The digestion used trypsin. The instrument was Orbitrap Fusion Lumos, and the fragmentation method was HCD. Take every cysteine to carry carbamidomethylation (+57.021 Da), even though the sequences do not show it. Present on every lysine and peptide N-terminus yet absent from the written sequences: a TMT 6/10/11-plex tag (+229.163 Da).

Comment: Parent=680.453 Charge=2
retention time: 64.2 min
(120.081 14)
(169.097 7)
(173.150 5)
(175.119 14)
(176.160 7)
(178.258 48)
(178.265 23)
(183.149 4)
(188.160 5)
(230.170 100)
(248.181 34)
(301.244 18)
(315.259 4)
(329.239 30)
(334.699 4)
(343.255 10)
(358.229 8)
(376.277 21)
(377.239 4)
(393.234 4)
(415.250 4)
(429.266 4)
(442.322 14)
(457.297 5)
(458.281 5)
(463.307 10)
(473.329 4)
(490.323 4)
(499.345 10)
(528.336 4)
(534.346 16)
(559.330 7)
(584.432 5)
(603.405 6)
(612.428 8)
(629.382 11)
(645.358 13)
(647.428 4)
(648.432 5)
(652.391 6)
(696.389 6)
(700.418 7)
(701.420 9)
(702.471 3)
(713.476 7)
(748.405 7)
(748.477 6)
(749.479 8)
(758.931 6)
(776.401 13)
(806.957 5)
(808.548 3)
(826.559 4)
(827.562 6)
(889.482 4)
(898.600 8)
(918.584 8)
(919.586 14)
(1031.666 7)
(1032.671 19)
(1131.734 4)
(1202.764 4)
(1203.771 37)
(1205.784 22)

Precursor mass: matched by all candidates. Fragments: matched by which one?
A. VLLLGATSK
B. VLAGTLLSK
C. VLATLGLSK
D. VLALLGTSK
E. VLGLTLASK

E, VLGLTLASK. Matched ions (b and y): 6 for A, 6 for B, 6 for C, 6 for D and 13 for E.

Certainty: firm
Assigned peaks:
230.170  cleaved tag
301.244  a1
329.239  b1
376.277  y1
442.322  b2
463.307  y2
499.345  b3
534.346  y3
584.432  a4
612.428  b4
647.428  y4
713.476  b5
748.477  y5
808.548  b6-H2O
826.559  b6
918.584  y7
1031.666  y8